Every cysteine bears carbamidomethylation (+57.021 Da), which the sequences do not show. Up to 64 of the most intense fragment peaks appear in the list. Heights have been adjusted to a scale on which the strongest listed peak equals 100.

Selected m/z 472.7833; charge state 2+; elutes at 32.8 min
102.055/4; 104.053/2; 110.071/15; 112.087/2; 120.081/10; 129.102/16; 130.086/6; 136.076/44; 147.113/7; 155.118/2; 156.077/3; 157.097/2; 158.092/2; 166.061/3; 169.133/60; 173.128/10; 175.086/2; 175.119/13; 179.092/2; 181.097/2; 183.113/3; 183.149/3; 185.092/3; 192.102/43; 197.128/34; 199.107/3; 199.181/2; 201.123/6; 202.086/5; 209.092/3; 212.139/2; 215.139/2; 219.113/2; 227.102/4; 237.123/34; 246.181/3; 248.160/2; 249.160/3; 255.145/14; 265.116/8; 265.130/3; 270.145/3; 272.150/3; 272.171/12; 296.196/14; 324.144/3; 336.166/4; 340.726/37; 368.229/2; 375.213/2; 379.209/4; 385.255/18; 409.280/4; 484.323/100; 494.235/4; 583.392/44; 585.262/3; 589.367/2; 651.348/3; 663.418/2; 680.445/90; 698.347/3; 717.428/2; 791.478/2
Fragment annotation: y4 (484.32) | y6 (680.45) | int. PV-CO (169.13) | Y immonium (136.08) | y5 (583.39) | y6++ (340.73) | a2 (237.12) | int. PV (197.13) | y3 (385.26) | int. PVV (296.20) | y2-NH3 (255.15) | y1 (175.12) | y2 (272.17) | b2 (265.12) | int. PVVL (409.28) | int. TP (199.11) | y3-NH3 (368.23) | y1-NH3 (158.09) | int. TP-H2O (181.10) | y6-NH3 (663.42) | R-NH3 immonium (112.09)
Sequence: YTPVVLPR, confident, 99%
Mods: none
Elemental formula: C45H73N11O11
Precursor mass error: +3.1 ppm
Share of listed intensity explained: 72%
From protein: Angiotensinogen (AGT, P01019)
Position in protein: 221-228
Observed mass: 943.552 Da
Residues whose order the peaks leave open: Y1-T2

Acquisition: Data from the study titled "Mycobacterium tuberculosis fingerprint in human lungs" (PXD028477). Species listed for the study: Homo sapiens and Mycobacterium tuberculosis H37Rv. Conditions of this sample: material: exhaled breath condensate; extract: total protein, trypsin digest. The proteins underwent trypsin digestion. Instrument | Q Exactive HF-X.